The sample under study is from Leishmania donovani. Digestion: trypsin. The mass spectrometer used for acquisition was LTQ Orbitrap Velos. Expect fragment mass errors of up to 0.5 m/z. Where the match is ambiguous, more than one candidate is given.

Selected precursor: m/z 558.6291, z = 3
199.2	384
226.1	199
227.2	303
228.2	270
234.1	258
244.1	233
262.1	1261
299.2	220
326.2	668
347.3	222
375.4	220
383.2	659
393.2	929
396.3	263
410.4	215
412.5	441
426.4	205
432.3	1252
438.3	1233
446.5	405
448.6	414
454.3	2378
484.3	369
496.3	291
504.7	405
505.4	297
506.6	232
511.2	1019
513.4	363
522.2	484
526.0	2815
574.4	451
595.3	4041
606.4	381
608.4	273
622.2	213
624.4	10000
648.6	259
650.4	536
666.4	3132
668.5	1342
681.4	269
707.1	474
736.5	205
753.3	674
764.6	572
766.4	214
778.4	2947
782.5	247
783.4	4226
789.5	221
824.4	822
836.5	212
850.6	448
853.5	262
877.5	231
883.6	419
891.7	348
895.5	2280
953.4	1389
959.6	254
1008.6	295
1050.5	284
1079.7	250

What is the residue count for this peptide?
The peptide is 15 residues long.

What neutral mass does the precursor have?
1672.865 Da. Working: subtract the proton mass 1.00728 from the m/z, then multiply by 3.

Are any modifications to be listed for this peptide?
No modifications to list.

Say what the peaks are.
624.4: b6
783.4: y6
778.4: b8
526.0: y9^2+
953.4: y8
668.5: y5
262.1: y2
511.2: b5
393.2: y3
522.2: y4-H2O
606.4: b6-H2O
891.7: b9
1050.5: y9
396.3: b4
244.1: y2-H2O
299.2: b3

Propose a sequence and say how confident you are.
GLKPDIPGLDQFMDK
Assignment confidence: almost certain, 99%

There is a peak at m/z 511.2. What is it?
The ion b5 accounts for m/z 511.2: the first 5 residues (GLKPD), charge 1+.

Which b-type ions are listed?
b3, b4, b5, b6, b8 and b9.